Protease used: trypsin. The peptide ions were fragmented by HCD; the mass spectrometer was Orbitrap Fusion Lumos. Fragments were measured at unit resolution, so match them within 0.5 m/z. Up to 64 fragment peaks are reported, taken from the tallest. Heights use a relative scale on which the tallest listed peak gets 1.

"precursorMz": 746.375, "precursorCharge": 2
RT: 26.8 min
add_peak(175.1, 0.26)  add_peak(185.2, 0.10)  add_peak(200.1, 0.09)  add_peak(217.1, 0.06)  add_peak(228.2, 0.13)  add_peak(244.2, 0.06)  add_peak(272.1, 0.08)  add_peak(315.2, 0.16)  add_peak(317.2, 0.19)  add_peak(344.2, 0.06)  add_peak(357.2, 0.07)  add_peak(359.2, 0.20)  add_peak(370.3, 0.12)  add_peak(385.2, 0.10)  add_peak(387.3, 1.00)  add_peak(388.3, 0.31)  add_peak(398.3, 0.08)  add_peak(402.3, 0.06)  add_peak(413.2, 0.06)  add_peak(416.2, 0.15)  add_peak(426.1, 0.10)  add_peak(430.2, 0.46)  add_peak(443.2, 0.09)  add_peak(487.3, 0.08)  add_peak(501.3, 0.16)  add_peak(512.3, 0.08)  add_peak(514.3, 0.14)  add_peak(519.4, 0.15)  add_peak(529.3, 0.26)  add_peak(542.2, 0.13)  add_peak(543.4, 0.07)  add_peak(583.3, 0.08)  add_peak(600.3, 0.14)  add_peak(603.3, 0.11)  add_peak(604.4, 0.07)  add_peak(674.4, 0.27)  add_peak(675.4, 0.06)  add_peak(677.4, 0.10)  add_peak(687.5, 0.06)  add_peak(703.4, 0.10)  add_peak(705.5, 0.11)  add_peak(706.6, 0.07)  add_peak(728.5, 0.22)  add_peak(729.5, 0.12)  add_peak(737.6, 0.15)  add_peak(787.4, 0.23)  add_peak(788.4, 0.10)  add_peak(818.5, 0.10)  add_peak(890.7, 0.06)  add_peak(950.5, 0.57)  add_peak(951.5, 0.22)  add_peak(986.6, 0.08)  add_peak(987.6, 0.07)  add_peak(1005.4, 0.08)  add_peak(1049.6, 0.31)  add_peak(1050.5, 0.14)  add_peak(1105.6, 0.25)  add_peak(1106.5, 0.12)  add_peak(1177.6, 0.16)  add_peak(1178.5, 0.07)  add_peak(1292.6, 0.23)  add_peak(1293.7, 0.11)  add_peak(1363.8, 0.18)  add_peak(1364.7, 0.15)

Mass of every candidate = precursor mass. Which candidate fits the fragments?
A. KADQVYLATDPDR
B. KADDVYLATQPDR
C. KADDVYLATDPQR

A; KADQVYLATDPDR. The b and y ions that match come to 17 for A, 12 for B and 10 for C.

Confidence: 99%
Ion assignments:
y(1) +R: 175.1
y(3) +PD: 387.3
y(5) +TD: 603.3
y(6) +A: 674.4
y(7) +L: 787.4
y(8) +Y: 950.5
y(9) +V: 1049.6
y(10) +Q: 1177.6
y(11) +D: 1292.6
y(12) +A: 1363.8
b(2) +KA: 200.1
b(3) +D: 315.2
b(4) +Q: 443.2
b(5) +V: 542.2
b(6) +Y: 705.5
b(7) +L: 818.5
b(10) +ATD: 1105.6
y(2)-H2O: 272.1
y(3)-NH3: 370.3
b(4)-NH3: 426.1
b(6)-H2O: 687.5
a(5): 514.3
a(6): 677.4
precursor-H2O++: 737.6
y(3) 13C: 388.3
y(6) 13C: 675.4
y(7) 13C: 788.4
y(8) 13C: 951.5
y(9) 13C: 1050.5
b(10) 13C: 1106.5
y(10) 13C: 1178.5
y(11) 13C: 1293.7
y(12) 13C: 1364.7